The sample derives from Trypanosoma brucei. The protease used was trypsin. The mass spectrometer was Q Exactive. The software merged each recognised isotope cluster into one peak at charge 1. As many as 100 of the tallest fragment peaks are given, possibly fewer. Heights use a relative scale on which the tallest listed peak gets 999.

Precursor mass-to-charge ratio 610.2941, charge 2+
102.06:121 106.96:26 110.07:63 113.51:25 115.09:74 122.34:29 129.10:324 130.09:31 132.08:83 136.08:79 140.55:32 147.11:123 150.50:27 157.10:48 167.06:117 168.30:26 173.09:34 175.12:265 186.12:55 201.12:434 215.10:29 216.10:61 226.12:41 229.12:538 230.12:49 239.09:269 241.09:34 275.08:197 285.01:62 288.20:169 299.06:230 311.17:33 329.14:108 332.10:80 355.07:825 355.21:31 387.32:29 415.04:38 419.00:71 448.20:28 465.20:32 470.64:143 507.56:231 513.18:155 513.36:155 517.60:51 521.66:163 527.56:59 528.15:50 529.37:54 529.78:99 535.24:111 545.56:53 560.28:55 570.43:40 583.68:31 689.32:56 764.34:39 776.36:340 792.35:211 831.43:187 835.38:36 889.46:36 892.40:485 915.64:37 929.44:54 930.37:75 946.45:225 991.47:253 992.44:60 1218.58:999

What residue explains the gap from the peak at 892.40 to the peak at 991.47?
Measured gap 99.07 versus residue mass 99.07: a match to valine (V).

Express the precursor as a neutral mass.
By the relation M = (m/z − 1.00728) × 2, M is 1218.574 Da.

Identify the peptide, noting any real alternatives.
VEVGATQSGDEK
Posterior probability: 0.99

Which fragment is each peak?
102.06 is immonium E | 129.10 is y1-H2O | 130.09 is y1-NH3 | 147.11 is y1 | 201.12 is a2 | 229.12 is b2 | 448.20 is y4 | 535.24 is y5 | 764.34 is y7 | 835.38 is y8 | 892.40 is y9 | 991.47 is y10

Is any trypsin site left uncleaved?
None were missed.

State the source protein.
rRNA 2'-O-methyltransferase fibrillarin (Tb10.6k15.3160, Q38AL4), residues 98 to 109.